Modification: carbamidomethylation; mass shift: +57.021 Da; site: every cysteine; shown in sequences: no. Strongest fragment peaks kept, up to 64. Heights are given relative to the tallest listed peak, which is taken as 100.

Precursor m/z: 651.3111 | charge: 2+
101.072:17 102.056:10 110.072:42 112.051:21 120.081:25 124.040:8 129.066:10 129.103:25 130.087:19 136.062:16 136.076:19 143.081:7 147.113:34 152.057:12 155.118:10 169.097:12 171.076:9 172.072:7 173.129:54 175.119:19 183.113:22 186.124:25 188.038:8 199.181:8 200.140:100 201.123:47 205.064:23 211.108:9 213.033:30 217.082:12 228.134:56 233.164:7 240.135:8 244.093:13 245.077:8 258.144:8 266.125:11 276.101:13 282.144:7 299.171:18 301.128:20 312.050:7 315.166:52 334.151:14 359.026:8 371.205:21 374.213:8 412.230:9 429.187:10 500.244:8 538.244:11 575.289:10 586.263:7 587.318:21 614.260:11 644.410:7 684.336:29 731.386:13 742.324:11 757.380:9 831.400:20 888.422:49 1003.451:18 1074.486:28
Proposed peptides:
#1 NLAGDFPSEHSK	95%
Mods: none
Chemical formula: C56H84N16O20
Monoisotopic mass: 1300.6048 Da
Share of listed intensity explained: 41%
Source protein: Protein pat-12 (pat-12, Q95QA6)
Position in protein: 115-126
Measured neutral mass: 1300.608 Da
Residues the ladder does not order: N1-L2, G4-D5, P7-S8, H10-S11
Assignments:
  147.113 y1
  371.205 y3
  500.244 y4
  684.336 y6
  831.400 y7
  1003.451 y9
  1074.486 y10
  228.134 b2
  299.171 b3
  129.103 y1-18
  130.087 y1-17
  334.151 y6-17^2
  211.108 b2-17
  282.144 b3-17
  200.140 a2
  244.093 internal AGD
  102.056 immonium E
  110.072 immonium H
  120.081 immonium F

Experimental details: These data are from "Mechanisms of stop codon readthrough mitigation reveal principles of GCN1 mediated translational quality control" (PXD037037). Organisms in this study: Caenorhabditis elegans and Homo sapiens. Peptides were generated by digestion with trypsin. The instrument was Q Exactive HF, and the fragmentation method was HCD.